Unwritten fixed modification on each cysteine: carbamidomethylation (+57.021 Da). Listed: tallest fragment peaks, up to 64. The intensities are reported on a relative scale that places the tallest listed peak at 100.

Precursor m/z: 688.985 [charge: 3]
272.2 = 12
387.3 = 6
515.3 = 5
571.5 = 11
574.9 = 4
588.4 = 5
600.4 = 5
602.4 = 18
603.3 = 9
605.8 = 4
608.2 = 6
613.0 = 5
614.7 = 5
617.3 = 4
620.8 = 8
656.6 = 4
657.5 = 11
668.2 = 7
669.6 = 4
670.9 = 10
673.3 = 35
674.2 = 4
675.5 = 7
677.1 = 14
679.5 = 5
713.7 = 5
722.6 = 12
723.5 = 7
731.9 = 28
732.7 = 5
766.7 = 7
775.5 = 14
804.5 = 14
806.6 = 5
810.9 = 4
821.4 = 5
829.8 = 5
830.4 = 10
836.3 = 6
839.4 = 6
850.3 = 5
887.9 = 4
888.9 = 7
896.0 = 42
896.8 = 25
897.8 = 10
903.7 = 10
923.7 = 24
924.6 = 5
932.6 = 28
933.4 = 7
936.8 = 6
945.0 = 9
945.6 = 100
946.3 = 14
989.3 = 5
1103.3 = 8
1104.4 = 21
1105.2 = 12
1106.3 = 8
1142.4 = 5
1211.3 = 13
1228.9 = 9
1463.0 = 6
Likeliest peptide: TVAWYDNEM[+31.9898]SYASQLVR - probable
Modified residues: dioxidation on M9; Molecular formula: C90H133N23O31S; Share of listed intensity explained: 43%; Bonds covered: 12 of 16; Protein's organism: Trichococcus patagoniensis; Measured neutral mass: 2063.933 Da; Order taken from the database: T1-A3, D6-N7, E8-M9
Peak identities: 272.2: b(3), 387.3: y(3), 515.3: y(4), 571.5: b(9)(2+), 602.4: y(5), 608.2: y(10)(2+), 673.3: y(6), 674.2: y(6) isotope, 722.6: y(12)(2+), 804.5: y(13)(2+), 836.3: y(7), 850.3: b(7), 896.0: b(15)(2+), 923.7: y(8), 924.6: y(8) isotope, 945.6: b(16)(2+), 1142.4: b(9)

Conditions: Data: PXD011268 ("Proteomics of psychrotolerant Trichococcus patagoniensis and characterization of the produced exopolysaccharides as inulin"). Origin (species): Trichococcus patagoniensis. Sample details: strain: DSM 18806T; material: cells; treatment: growth at 30 °C; extract: French press lysate, in-gel tryptic digest; fraction: gel slice c. Digest: trypsin. For these measurements the instrument was LTQ Orbitrap and fragmentation was done by CID. Low-resolution MS/MS; allow 0.5 m/z on fragment masses.